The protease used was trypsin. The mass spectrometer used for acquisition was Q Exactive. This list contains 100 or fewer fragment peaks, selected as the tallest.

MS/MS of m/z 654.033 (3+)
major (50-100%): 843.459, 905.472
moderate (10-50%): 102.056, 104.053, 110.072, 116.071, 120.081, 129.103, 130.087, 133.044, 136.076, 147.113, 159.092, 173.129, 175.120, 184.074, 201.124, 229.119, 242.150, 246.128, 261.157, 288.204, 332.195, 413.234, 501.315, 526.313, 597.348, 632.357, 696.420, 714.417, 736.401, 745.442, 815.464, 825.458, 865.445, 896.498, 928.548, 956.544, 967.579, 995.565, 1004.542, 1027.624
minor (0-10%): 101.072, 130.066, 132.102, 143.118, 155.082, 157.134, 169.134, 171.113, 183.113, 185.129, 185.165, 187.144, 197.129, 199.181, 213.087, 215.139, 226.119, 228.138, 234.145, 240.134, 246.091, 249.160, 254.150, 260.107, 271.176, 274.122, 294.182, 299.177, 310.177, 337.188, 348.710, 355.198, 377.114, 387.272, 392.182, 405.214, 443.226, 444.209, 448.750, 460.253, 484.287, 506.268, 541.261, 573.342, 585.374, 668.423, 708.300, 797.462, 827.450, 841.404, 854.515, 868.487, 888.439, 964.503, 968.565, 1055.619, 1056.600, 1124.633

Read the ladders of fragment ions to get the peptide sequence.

The 3+ precursor ion, m/z 654.033, has neutral mass 1959.077 Da.

y ions: C-terminus first, starting mass water plus a proton (19.018):
y1 175.120: +156.102 = R
y2 288.204: +113.084 = L/I
y3 387.272: +99.068 = V
y4 501.315: +114.043 = N
y5 632.357: +131.042 = M
y6 745.442: +113.085 = L/I
y7 905.472: +160.030 = C(+57.02)
y8 1004.542: +99.070 = V
From the last y ion to the intact peptide (MH+): 955.54 = a stretch that the mass alone does not identify

b ions read from the N-terminal end; the starting point is a proton (1.007):
b? 585.374: +584.367 = a stretch that the mass alone does not identify
b? 714.417: +129.043 = E
b? 843.459: +129.042 = E
b? 956.544: +113.085 = L/I
b? 1055.619: +99.075 = V

Together the steps give (584.367 Da)EELVC(+57.02)LMNVLR, with each open stretch written as its mass. I and L are not distinguished.

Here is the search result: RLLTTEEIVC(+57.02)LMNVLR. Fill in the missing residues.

Gap 584.367 -> RLLTT (584.365)
The peptide's calculated mass is 1959.065 Da.

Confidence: 0.99
Annotated peaks: 102.056 imm(E), 104.053 imm(M), 133.044 imm(C(cam)), 175.120 y1, 271.176 y2-NH3, 288.204 y2, 348.710 b6-H2O²⁺, 387.272 y3, 484.287 y4-NH3, 501.315 y4, 585.374 b5, 632.357 y5, 714.417 b6, 745.442 y6, 815.464 a7, 843.459 b7, 888.439 y7-NH3, 905.472 y7, 928.548 a8, 956.544 b8, 1004.542 y8, 1027.624 a9, 1055.619 b9